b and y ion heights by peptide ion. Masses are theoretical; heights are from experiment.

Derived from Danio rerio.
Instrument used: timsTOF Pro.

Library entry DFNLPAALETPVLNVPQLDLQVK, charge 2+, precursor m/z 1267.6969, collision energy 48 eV
246.181; 17.1% <y2>
263.103; 8.6% <b2>
374.240; 30.5% <y3>
377.146; 87.7% <b3>
487.324; 17.8% <y4>
490.230; 39.8% <b4>
587.282; 17.5% <b5>
602.351; 17.5% <y5>
658.320; 32.0% <b6>
715.435; 14.9% <y6>
729.357; 54.6% <b7>
842.441; 72.1% <b8>
843.493; 3.3% <y7>
940.546; 100.0% <y8>
971.483; 36.4% <b9>
1039.615; 32.0% <y9>
1072.531; 42.7% <b10>
1153.658; 12.3% <y10>
1169.584; 7.8% <b11>
1266.742; 3.7% <y11>
1268.652; 19.0% <b12>
1381.736; 8.6% <b13>
1462.863; 14.1% <y13>
1563.911; 8.2% <y14>
1594.848; 3.7% <b15>
1692.953; 7.4% <y15>

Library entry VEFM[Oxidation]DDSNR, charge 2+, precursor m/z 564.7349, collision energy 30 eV
229.118; 5.3% <b2>
376.187; 44.8% <b3>
376.194; 21.0% <y3>
491.221; 25.9% <y4>
523.222; 35.4% <b4>
606.248; 28.8% <y5>
638.249; 13.2% <b5>
753.276; 100.0% <b6>
753.283; 37.0% <y6>
840.308; 9.5% <b7>
900.352; 50.6% <y7>
1029.394; 7.8% <y8>

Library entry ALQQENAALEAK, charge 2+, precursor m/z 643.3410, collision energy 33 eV
218.150; 29.1% <y2>
313.187; 26.6% <b3>
347.193; 55.7% <y3>
441.246; 49.4% <b4>
460.277; 25.3% <y4>
531.314; 100.0% <y5>
570.288; 16.5% <b5>
602.351; 51.9% <y6>
684.331; 13.9% <b6>
716.394; 13.9% <y7>
755.368; 13.9% <b7>
845.436; 11.4% <y8>
973.495; 11.4% <y9>
1101.553; 26.6% <y10>

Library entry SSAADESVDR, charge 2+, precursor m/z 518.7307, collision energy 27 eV
246.108; 33.6% <b3>
290.146; 36.1% <y2>
317.146; 7.6% <b4>
389.214; 77.3% <y3>
432.173; 33.6% <b5>
476.246; 62.2% <y4>
561.215; 7.6% <b6>
605.289; 85.7% <y5>
648.247; 19.3% <b7>
720.316; 100.0% <y6>
791.353; 94.1% <y7>
862.342; 28.6% <b9>
862.390; 80.7% <y8>
949.422; 49.6% <y9>

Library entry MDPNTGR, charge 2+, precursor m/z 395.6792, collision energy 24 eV
247.075; 18.6% <b2>
333.188; 18.2% <y3>
447.231; 38.7% <y4>
544.284; 100.0% <y5>
659.311; 29.4% <y6>

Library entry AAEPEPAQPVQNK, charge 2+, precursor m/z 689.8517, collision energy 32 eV
261.156; 12.9% <y2>
272.124; 22.4% <b3>
369.177; 18.4% <b4>
389.214; 55.7% <y3>
488.283; 30.8% <y4>
498.219; 28.9% <b5>
585.336; 100.0% <y5>
595.272; 4.5% <b6>
666.309; 25.4% <b7>
713.394; 20.4% <y6>
784.431; 4.5% <y7>
794.368; 34.8% <b8>
881.484; 83.6% <y8>
990.489; 5.0% <b10>
1010.527; 29.3% <y9>
1107.579; 16.4% <y10>
1118.548; 4.5% <b11>
1236.622; 9.5% <y11>

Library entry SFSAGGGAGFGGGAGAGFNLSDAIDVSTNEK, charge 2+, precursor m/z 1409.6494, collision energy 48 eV
276.155; 54.2% <y2>
390.198; 33.3% <y3>
393.177; 44.8% <b4>
491.246; 35.4% <y4>
507.220; 10.4% <b6>
564.241; 26.0% <b7>
578.278; 100.0% <y5>
635.278; 61.5% <b8>
677.346; 68.8% <y6>
692.300; 16.7% <b9>
792.373; 88.5% <y7>
839.368; 18.8% <b10>
896.390; 34.4% <b11>
905.457; 19.8% <y8>
953.411; 36.5% <b12>
976.495; 19.8% <y9>
1010.433; 20.8% <b13>
1081.470; 43.8% <b14>
1091.521; 18.8% <y10>
1178.554; 22.9% <y11>
1209.528; 43.8% <b16>
1266.550; 54.2% <b17>
1291.638; 9.4% <y12>
1680.807; 10.4% <y16>